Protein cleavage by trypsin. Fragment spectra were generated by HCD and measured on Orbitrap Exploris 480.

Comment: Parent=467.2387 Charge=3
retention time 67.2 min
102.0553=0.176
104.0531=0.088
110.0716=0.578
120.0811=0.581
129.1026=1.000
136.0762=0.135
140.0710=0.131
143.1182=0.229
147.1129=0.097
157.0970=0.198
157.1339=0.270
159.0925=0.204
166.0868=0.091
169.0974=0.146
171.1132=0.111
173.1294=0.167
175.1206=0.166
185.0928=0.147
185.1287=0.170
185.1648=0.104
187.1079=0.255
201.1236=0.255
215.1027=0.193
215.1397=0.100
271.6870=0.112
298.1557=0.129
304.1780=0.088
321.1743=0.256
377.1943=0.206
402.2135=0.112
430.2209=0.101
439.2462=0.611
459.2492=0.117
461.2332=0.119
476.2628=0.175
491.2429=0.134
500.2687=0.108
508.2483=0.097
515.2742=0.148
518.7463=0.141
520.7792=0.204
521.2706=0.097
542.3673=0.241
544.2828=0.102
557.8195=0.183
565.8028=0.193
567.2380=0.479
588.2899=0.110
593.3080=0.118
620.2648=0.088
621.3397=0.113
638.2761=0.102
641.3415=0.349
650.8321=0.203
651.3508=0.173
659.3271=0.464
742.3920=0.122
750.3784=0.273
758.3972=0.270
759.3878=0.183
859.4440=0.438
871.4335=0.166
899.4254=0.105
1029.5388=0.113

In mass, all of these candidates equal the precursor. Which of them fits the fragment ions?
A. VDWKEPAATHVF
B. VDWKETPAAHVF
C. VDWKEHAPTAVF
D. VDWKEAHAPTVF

Answer: B

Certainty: secure, 99%
Assignments:
| m/z | ion |
|---|---|
| 102.0553 | E immonium |
| 110.0716 | H immonium |
| 120.0811 | F immonium |
| 159.0925 | W immonium |
| 166.0868 | y1 |
| 187.1079 | a2 |
| 215.1027 | b2 |
| 321.1743 | y6²⁺ |
| 377.1943 | internal-PAAH |
| 402.2135 | y3 |
| 461.2332 | precursor-H2O³⁺ |
| 476.2628 | internal-PAAHV |
| 491.2429 | b9-NH3²⁺ |
| 500.2687 | y9²⁺ |
| 544.2828 | y5 |
| 593.3080 | y10²⁺ |
| 641.3415 | y6 |
| 742.3920 | y7 |
| 871.4335 | y8 |